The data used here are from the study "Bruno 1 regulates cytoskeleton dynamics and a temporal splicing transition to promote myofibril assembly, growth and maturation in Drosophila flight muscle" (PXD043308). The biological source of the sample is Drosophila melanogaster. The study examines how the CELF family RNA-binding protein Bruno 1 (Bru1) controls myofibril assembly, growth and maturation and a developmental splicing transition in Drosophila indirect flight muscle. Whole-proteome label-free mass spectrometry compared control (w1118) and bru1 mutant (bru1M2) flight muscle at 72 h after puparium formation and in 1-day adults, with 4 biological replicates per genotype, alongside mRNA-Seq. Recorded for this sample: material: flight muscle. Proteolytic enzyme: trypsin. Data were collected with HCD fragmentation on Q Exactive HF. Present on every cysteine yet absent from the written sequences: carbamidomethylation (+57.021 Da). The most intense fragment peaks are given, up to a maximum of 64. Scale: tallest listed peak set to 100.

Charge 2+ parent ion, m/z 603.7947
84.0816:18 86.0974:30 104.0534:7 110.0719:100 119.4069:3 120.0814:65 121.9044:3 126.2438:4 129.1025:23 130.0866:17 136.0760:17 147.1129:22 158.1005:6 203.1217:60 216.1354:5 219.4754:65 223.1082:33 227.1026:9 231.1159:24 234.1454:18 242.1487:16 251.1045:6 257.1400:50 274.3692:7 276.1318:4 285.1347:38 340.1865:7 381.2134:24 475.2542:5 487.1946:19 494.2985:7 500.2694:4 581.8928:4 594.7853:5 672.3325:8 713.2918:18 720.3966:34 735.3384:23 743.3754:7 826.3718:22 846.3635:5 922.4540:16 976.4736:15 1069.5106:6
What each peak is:
84.0816 imm K-NH3
86.0974 imm L/I
110.0719 imm H
120.0814 imm F
129.1025 y(1)-H2O
130.0866 y(1)-NH3
147.1129 y(1)
216.1354 y(2)-H2O
227.1026 int. PE
234.1454 y(2)
257.1400 a(2)
285.1347 b(2)
340.1865 int. PEI
381.2134 y(3)
487.1946 b(4)
494.2985 y(4)
594.7853 precursor-H2O(2+)
713.2918 b(6)
720.3966 y(6)
826.3718 b(7)
922.4540 y(8)
1069.5106 y(9)
Suggested sequence: HFSDPEIFSK (99%)
Theoretical neutral mass: 1205.5717 Da
Matched intensity: 63%
Precursor neutral mass: 1205.575 Da
Residues whose order the peaks leave open: S3-D4, P5-E6